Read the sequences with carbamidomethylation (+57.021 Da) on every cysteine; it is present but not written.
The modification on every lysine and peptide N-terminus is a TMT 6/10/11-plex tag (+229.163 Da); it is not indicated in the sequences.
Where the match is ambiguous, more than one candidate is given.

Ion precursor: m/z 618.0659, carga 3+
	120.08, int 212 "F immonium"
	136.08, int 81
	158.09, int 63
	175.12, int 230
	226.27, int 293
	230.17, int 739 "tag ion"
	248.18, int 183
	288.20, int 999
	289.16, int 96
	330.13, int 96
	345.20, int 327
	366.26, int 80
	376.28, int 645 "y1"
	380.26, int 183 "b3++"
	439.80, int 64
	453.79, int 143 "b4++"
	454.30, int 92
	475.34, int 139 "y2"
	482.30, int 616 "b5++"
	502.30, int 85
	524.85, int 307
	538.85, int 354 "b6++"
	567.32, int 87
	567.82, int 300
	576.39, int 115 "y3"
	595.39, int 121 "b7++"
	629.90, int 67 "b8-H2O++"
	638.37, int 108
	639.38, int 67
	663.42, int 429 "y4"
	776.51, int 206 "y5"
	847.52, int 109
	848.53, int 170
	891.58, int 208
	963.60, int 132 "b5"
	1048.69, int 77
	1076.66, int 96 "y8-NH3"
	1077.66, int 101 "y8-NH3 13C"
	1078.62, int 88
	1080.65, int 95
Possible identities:
#1 KTAFGIISTVK	0.99
Mods: only the fixed ones | Calculated mass: 1851.1802 Da | Mass error: -2.3 ppm | Share of listed intensity explained: 50% | Bond coverage: 8 of 10

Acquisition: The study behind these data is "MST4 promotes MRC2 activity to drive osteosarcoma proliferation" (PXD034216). The material is from Homo sapiens. Sample conditions: strain: SaOS-2; material: osteosarcoma cells; tmt mix: MST4 overexpression and empty vector control, three replicates each. The proteins were cleaved with trypsin. Spectra were acquired by HCD fragmentation; the instrument was Orbitrap Fusion.